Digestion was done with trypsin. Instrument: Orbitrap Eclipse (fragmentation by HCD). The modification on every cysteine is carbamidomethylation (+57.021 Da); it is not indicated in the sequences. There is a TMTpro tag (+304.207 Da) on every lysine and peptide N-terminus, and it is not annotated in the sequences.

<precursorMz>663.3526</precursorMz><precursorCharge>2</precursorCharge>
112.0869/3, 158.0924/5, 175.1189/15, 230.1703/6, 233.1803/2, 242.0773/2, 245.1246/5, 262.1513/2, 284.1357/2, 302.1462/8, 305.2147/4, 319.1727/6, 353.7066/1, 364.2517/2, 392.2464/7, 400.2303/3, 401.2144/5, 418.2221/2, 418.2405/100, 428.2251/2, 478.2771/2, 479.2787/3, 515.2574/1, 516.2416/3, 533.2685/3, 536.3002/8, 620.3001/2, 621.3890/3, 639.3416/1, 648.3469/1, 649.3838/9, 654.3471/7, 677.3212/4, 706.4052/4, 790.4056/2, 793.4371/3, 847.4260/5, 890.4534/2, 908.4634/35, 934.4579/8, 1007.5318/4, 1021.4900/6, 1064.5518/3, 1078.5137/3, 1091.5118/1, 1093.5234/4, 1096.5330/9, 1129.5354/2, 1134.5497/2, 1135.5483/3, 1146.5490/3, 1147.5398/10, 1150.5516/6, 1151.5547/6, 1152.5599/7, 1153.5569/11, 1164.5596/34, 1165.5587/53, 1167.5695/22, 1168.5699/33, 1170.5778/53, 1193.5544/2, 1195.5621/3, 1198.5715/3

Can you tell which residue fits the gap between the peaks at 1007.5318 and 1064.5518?
The observed gap, 57.0200, agrees with the residue mass of glycine (G), 57.0215.

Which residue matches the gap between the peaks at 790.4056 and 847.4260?
The step is 57.0204; glycine (G) has residue mass 57.0215 and matches it.

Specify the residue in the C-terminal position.
Arginine (R).

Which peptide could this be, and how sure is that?
#1 SSGLGSDVGSR - 99%

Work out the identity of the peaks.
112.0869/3 R-NH3 immonium, 158.0924/5 y1-NH3, 175.1189/15 y1, 230.1703/6 none, 233.1803/2 none, 242.0773/2 none, 245.1246/5 y2-NH3, 262.1513/2 y2, 284.1357/2 none, 302.1462/8 y3-NH3, 305.2147/4 intact tag, 319.1727/6 y3, 353.7066/1 none, 364.2517/2 a1, 392.2464/7 b1, 400.2303/3 y4-H2O, 401.2144/5 y4-NH3, 418.2221/2 none, 418.2405/100 y4, 428.2251/2 none, 478.2771/2 none, 479.2787/3 b2, 515.2574/1 y5-H2O, 516.2416/3 y5-NH3, 533.2685/3 y5, 536.3002/8 b3, 620.3001/2 y6, 621.3890/3 a4, 639.3416/1 none, 648.3469/1 none, 649.3838/9 b4, 654.3471/7 p-H2O^2, 677.3212/4 y7, 706.4052/4 b5, 790.4056/2 y8, 793.4371/3 b6, 847.4260/5 y9, 890.4534/2 b7-H2O, 908.4634/35 b7, 934.4579/8 y10, 1007.5318/4 b8, 1021.4900/6 none, 1064.5518/3 b9, 1078.5137/3 none, 1091.5118/1 none, 1093.5234/4 none, 1096.5330/9 none, 1129.5354/2 none, 1134.5497/2 none, 1135.5483/3 none, 1146.5490/3 none, 1147.5398/10 none, 1150.5516/6 none, 1151.5547/6 none, 1152.5599/7 none, 1153.5569/11 none, 1164.5596/34 none, 1165.5587/53 none, 1167.5695/22 none, 1168.5699/33 none, 1170.5778/53 none, 1193.5544/2 none, 1195.5621/3 none, 1198.5715/3 none

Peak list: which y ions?
y1, y2, y3, y4, y5, y6, y7, y8, y9 and y10.